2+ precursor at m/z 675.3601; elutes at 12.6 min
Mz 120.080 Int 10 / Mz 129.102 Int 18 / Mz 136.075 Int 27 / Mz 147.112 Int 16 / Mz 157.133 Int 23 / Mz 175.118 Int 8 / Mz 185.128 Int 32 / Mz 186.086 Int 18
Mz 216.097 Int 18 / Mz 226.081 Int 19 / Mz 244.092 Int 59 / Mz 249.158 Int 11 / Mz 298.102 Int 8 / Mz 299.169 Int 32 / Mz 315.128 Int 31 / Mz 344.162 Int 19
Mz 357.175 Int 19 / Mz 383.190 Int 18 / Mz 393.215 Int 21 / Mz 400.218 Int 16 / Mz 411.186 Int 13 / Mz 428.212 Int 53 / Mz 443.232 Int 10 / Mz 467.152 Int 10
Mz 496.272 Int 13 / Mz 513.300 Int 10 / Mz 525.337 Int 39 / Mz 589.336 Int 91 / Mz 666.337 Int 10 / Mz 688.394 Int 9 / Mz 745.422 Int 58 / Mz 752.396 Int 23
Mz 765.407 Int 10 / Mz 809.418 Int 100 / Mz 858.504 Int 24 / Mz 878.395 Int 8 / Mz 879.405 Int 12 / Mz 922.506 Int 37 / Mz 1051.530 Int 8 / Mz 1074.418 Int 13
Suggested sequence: IANEIGYPVM(+15.99)VK
Assignment confidence: 0.99
Also possible: n/a
Formula: C61H100N14O18S
Backbone bonds with an ion: 8 of 11
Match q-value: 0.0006
Source protein: propionyl-CoA carboxylase (pccA, Q553S7)
Residues: 177-188
Protein's organism: Dictyostelium discoideum
Measured neutral mass: 1348.706 Da
Residues the ladder does not order: I1-A2, P8-V9, M10-V11
Peak identities:
y1-H2O	129.102
imm Y	136.075
y1	147.112
a2	157.133
b2	185.128
internal-AN	186.086
internal-NE-CO	216.097
internal-NE-H2O	226.081
internal-NE	244.092
b3	299.169
internal-ANE	315.128
internal-PVM(+15.99)	344.162
internal-NEI	357.175
y3	393.215
a4	400.218
b4-NH3	411.186
b4	428.212
internal-PVM(+15.99)V	443.232
y5-CH4SO	525.337
y5	589.336
y7-CH4SO	745.422
y6	752.396
y7	809.418
y8-CH4SO	858.504
y8	922.506

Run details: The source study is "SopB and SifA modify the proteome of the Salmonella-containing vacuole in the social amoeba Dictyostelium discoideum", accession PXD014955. Species listed for the study: Dictyostelium discoideum and Salmonella enterica subsp. enterica serovar Typhimurium str. 14028S. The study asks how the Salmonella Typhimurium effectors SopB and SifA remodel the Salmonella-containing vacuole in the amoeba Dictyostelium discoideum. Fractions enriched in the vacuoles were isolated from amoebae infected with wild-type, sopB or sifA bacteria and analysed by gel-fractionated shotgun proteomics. Experimental condition: fraction: gel slice 4. Proteolytic enzyme: trypsin. Acquired on Q Exactive with HCD.